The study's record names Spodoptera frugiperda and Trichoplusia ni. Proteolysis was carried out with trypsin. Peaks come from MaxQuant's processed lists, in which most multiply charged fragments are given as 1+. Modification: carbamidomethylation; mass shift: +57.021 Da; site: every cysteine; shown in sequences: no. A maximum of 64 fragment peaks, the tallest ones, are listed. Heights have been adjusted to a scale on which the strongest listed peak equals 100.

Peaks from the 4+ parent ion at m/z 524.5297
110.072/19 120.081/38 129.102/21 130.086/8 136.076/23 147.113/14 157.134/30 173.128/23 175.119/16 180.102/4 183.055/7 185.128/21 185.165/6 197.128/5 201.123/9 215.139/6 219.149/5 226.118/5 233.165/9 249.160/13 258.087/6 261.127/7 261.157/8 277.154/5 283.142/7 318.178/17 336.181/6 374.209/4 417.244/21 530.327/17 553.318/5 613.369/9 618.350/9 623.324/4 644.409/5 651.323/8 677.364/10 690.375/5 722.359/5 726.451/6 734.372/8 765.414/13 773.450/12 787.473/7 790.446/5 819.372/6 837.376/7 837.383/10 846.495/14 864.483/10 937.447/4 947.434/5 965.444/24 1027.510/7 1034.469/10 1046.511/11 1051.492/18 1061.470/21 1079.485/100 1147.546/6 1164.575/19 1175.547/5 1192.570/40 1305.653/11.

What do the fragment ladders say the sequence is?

The uncharged mass of the precursor at m/z 524.5297 (4+) is 2094.090 Da.

y ions, from the C-terminus, starting at water plus a proton (19.018):
y1 147.113: +128.095 = K
y2 261.157: +114.044 = N
y3 318.178: +57.021 = G
y4 417.244: +99.066 = V
y5 530.327: +113.083 = L/I
y6 677.364: +147.037 = M(+15.99)
y7 790.446: +113.082 = L/I
Step from the last y ion to MH+: 1304.65 = residues left unassigned

b series, N-terminal end first, starting from the mass of a proton (1.007):
b 651.323: +650.316 = residues left unassigned
b 722.359: +71.036 = A
b 837.383: +115.024 = D
b 965.444: +128.061 = Q
b 1079.485: +114.041 = N
b 1192.570: +113.085 = L/I
b 1305.653: +113.083 = L/I

Combined: [gap 650.316]ADQNLLLM(+15.99)LVGNK. These steps give only the mass of each gap. L is written for L/I.

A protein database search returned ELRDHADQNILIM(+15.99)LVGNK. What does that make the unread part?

ELRDH accounts for the 650.316 gap (calc. 650.314).
The whole peptide comes to 2094.089 Da, against 2094.090 measured.

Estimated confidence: secure
Annotation: imm H (110.072); y1-H2O (129.102); y1-NH3 (130.086); y1 (147.113); a2 (215.139); IM(+15.99) internal (261.127); y2 (261.157); y3 (318.178); LIM(+15.99) internal (374.209); y4 (417.244); y5 (530.327); y6-CH4SO (613.369); a5 (623.324); b5 (651.323); y6 (677.364); b6 (722.359); y7-CH4SO (726.451); y7 (790.446); b7-H2O (819.372); b7 (837.383); a8 (937.447); b8-H2O (947.434); b8 (965.444); a9 (1051.492); b9-H2O (1061.470); b9 (1079.485); a10 (1164.575); b10-NH3 (1175.547); b10 (1192.570); b11 (1305.653)